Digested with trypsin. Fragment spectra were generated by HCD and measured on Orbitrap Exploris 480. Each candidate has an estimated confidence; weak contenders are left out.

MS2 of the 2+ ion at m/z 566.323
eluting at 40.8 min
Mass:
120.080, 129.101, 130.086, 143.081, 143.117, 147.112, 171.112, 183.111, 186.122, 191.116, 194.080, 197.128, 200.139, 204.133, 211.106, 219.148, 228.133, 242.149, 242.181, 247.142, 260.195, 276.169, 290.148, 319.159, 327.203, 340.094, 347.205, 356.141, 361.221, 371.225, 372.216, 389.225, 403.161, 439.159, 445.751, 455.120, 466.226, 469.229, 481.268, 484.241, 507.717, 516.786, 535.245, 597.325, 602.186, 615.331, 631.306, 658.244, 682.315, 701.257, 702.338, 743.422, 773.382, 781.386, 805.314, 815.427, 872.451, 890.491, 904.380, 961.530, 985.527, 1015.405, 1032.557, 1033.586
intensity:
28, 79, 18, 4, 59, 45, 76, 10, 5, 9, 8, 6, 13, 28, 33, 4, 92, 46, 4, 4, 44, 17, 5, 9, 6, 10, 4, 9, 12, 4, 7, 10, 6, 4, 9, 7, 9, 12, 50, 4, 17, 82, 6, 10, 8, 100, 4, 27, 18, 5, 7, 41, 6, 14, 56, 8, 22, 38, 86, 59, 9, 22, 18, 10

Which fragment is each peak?
147.112 is y(1); 260.195 is y(2); 615.331 is y(5); 743.422 is y(6); 372.216 is y(6) 2+; 890.491 is y(7); 445.751 is y(7) 2+; 961.530 is y(8); 481.268 is y(8) 2+; 1032.557 is y(9); 516.786 is y(9) 2+; 171.112 is b(2); 242.149 is b(3); 872.451 is b(8); 985.527 is b(9); 129.101 is y(1)-H2O; 130.086 is y(1)-NH3; 371.225 is y(3)-H2O; 597.325 is y(5)-H2O; 143.117 is a(2); 143.081 is internal AA; 276.169 is internal FK; 290.148 is internal AAF; 347.205 is internal AFK; 356.141 is internal PEE; 469.229 is internal PEEL; 484.241 is internal KPEE; 120.080 is Imm-F

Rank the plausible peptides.
1. VAAFKPEELK | 0.99

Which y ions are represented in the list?
y1, y2, y5, y6, y7, y8 and y9.

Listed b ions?
b2, b3, b8 and b9.

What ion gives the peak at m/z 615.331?
At m/z 615.331: y(5), corresponding to the last 5 residues (PEELK), charge 1+.